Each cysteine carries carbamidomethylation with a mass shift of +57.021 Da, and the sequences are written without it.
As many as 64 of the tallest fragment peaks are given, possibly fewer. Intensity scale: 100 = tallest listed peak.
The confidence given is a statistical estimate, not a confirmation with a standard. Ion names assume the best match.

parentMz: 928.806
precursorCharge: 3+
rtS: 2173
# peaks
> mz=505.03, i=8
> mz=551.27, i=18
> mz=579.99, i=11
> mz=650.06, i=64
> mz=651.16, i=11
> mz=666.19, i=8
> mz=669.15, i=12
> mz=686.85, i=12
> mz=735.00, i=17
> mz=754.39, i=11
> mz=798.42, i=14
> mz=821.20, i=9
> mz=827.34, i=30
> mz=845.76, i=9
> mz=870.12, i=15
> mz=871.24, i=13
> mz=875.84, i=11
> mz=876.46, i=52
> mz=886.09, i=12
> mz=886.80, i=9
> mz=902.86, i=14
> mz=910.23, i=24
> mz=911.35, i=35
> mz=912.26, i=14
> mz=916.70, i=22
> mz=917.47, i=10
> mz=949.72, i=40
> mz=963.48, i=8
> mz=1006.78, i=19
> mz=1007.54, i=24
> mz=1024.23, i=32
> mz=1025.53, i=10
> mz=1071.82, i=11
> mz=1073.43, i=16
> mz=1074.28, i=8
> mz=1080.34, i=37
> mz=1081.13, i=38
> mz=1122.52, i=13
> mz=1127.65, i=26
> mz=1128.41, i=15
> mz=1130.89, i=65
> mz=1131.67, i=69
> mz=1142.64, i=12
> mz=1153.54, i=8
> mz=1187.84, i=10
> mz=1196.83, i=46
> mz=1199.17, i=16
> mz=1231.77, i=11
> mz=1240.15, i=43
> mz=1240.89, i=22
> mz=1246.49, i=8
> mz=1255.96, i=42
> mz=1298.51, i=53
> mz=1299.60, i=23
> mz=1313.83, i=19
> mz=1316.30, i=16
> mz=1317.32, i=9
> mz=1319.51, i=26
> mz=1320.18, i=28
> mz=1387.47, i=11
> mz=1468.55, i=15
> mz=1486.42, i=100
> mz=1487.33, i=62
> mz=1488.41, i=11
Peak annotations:
m/z 1073.43: y9
m/z 1298.51: y11
m/z 1006.78: y17²⁺
m/z 1080.34: y18²⁺
m/z 1130.89: y19²⁺
m/z 1196.83: y20²⁺
m/z 1240.15: y21²⁺
m/z 827.34: y21³⁺
m/z 1313.83: y22²⁺
m/z 1024.23: b9
m/z 1316.30: b11
m/z 1387.47: b12
m/z 1486.42: b13
m/z 1142.64: b20²⁺
m/z 1199.17: b21²⁺
m/z 1255.96: b22²⁺
m/z 1319.51: b23²⁺
m/z 1246.49: b22-H2O²⁺
m/z 949.72: y16²⁺ or b17²⁺
m/z 1468.55: y13 or b13-H2O
m/z 1074.28: y9+i
m/z 1299.60: y11+i
m/z 1317.32: b11+i
m/z 1487.33: b13+i
Proposed peptide: GTFSMTFDHYEAVPKSVQEEIIKK - confident
Modifications: none
Molecular formula: C126H194N30O39S
Calculated monoisotopic mass: 2783.3840 Da
Bond coverage: 15 of 23
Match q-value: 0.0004
From protein: Elongation factor G (fusA, A0A2T5IP98)
Protein's organism: Trichococcus patagoniensis

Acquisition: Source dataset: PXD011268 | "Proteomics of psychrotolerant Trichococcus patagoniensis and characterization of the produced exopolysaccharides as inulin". Organism: Trichococcus patagoniensis. Experimental condition: strain: DSM 18806T; material: cells; treatment: growth at 0 °C; extract: French press lysate, in-gel tryptic digest; fraction: gel slice b. Proteolysis was carried out with trypsin. Acquisition details: instrument LTQ Orbitrap, fragmentation CID. The fragment scans are low resolution (about ±0.5 m/z).